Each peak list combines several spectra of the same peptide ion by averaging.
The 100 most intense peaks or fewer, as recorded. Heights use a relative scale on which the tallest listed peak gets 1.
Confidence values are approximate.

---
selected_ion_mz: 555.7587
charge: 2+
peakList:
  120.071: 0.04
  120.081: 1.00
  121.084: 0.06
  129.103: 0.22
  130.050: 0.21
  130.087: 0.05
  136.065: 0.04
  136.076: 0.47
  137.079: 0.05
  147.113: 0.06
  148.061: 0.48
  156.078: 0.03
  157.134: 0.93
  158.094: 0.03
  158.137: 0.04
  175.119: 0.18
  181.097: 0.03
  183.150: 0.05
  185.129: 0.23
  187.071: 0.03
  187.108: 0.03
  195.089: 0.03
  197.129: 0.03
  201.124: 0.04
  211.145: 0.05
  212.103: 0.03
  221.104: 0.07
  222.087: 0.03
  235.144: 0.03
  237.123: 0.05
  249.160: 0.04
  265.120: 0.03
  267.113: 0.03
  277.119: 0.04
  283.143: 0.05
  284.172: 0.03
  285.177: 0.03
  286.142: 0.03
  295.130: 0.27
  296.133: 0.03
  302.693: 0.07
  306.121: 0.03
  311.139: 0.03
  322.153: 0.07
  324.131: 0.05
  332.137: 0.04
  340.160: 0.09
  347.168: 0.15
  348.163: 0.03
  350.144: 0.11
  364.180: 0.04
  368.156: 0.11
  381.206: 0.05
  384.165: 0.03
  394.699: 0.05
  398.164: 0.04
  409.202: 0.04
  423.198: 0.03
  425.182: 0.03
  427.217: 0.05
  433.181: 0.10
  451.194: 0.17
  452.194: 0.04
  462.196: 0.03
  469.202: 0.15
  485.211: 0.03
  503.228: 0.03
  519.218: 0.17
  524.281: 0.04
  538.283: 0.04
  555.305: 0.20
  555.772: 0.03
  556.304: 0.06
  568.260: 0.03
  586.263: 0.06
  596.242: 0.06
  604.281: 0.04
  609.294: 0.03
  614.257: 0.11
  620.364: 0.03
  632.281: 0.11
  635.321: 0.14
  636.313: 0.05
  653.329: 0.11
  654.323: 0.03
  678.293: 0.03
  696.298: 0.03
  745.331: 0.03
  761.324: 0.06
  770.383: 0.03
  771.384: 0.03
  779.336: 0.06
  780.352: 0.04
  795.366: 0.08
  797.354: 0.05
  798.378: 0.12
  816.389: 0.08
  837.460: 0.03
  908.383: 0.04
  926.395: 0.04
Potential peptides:
1. ALETHTYFE, very strong
Modifications: none
Explained intensity: 59%
Bond coverage: 6 of 8
Residues whose order the peaks leave open: A1-L2, H5-T6
Marked peaks: y1 +E = 148.06; y2 +F = 295.13; y5 +HTY = 696.30; y6 +T = 797.35; y7 +E = 926.40; b2 +AL = 185.13; b6 = 653.33; b7 +Y = 816.39; y1-H2O = 130.05; y2-H2O = 277.12; y5-H2O = 678.29; y6-H2O = 779.34; y7-H2O = 908.38; b6-H2O = 635.32; b7-H2O = 798.38; a2 = 157.13; internal-TY-CO = 237.12; internal-TY = 265.12; internal-YF-CO = 283.14; internal-YF = 311.14; internal-THT-H2O = 322.15; internal-THT = 340.16; internal-ETH-H2O = 350.14; internal-ETH = 368.16; internal-ETHT = 469.20; internal-THTY = 503.23; F immonium = 120.08; Y immonium = 136.08; F immonium iso1 = 121.08; Y immonium iso1 = 137.08; a2 iso1 = 158.14; y2 iso1 = 296.13; b6 iso1 = 654.32; y6-H2O iso1 = 780.35

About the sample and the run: The biological material was derived from Escherichia coli. Fragmentation = HCD.